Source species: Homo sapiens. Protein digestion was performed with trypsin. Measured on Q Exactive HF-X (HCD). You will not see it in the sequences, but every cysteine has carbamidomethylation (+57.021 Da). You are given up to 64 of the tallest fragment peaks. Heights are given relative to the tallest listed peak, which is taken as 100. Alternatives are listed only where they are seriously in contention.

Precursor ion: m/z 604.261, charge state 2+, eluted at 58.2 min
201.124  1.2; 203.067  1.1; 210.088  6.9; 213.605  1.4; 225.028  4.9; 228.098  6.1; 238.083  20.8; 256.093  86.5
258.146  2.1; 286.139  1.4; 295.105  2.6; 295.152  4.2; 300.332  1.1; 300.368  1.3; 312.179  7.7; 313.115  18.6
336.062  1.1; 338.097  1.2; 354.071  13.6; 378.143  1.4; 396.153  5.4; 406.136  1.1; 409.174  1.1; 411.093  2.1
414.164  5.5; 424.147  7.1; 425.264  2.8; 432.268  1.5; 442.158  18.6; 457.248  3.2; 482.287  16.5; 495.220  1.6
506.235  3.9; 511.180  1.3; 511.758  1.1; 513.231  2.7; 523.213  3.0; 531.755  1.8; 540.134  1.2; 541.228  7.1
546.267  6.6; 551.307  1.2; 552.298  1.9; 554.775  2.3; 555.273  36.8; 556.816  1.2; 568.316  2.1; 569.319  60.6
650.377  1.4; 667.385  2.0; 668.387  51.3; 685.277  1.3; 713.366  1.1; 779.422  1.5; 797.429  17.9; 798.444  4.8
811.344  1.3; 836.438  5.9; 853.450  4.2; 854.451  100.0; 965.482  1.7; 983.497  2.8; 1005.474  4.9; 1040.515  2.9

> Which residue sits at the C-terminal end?
R, that is, arginine.

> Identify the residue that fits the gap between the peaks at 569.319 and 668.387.
For a gap of 99.068, the match is valine (V), with residue mass 99.068.

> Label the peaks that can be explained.
312.179 y2, 425.264 y3, 482.287 y4, 569.319 y5, 668.387 y6, 797.429 y7, 854.451 y8, 983.497 y9, 1040.515 y10, 225.028 b2, 354.071 b3, 411.093 b4, 540.134 b5, 295.152 y2-NH3, 551.307 y5-H2O, 552.298 y5-NH3, 650.377 y6-H2O, 779.422 y7-H2O, 836.438 y8-H2O, 965.482 y9-H2O, 511.758 y10-H2O²⁺, 256.093 b3-H3PO4, 336.062 b3-H2O, 313.115 b4-H3PO4, 442.158 b5-H3PO4, 541.228 b6-H3PO4, 685.277 b8-H3PO4, 555.273 parent-H3PO4²⁺, 258.146 internal SGL, 286.139 internal GEV

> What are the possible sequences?
1) S[Phospho]GEGEVSGLMR[Label:13C(6)] (prob. 99%)

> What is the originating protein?
Transcription intermediary factor 1-beta (TRIM28, Q13263), residues 473 to 483.

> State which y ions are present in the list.
y2, y3, y4, y5, y6, y7, y8, y9 and y10.

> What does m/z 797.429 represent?
It is y7 at m/z 797.429: the last 7 residues (EVSGLMR), charge 1+.

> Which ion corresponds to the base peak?
The m/z 854.451 peak is y8, meaning the last 8 residues (GEVSGLMR), charge 1+.